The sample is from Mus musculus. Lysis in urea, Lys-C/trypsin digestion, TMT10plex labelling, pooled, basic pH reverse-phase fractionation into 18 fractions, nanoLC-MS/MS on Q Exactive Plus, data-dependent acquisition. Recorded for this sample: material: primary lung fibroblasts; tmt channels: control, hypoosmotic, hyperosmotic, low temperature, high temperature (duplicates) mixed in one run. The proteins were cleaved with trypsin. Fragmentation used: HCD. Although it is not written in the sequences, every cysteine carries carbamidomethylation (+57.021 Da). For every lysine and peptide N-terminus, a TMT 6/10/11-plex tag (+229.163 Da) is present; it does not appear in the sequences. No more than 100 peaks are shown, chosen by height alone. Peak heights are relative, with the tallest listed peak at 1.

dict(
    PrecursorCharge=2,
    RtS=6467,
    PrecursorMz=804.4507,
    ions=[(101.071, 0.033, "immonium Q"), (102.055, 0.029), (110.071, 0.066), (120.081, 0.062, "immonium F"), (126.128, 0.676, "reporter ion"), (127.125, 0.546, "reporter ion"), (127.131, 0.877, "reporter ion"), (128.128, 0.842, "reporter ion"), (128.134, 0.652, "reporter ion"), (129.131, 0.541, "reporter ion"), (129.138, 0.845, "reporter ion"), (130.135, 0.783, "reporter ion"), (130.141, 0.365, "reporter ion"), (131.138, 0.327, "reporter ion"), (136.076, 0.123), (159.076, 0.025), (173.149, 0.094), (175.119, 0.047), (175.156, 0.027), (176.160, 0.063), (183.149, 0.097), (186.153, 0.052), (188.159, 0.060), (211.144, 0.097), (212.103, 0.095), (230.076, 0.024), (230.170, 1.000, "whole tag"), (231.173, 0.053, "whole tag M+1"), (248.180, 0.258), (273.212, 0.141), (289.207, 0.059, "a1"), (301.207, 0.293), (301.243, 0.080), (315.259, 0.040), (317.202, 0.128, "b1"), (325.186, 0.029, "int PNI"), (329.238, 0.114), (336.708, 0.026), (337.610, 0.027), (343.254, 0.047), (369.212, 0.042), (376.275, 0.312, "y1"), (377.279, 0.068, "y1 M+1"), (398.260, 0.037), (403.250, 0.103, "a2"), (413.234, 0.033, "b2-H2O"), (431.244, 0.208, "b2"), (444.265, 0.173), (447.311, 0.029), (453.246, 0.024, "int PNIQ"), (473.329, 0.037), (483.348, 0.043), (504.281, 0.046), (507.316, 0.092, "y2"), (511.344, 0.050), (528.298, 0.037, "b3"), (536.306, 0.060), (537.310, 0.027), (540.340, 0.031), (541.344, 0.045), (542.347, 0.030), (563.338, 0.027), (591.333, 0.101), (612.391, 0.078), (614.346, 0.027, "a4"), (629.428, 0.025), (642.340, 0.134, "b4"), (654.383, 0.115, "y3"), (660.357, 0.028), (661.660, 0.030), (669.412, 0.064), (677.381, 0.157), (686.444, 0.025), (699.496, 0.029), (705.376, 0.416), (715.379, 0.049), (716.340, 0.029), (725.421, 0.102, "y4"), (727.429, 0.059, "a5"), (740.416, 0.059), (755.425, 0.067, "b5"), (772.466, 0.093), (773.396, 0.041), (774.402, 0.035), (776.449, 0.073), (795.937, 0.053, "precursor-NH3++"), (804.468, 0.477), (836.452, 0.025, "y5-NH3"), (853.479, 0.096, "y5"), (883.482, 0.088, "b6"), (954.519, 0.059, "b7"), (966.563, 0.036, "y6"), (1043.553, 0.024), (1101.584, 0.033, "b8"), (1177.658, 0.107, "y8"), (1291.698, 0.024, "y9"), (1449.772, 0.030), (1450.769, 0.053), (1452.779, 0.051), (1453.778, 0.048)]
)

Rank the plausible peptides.
SNPNIQAFMK
Chance of being right: 99%

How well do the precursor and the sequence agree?
m/z (calc) = 804.4526; error = -2.4 ppm.

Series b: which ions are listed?
b1, b2, b3, b4, b5, b6, b7 and b8.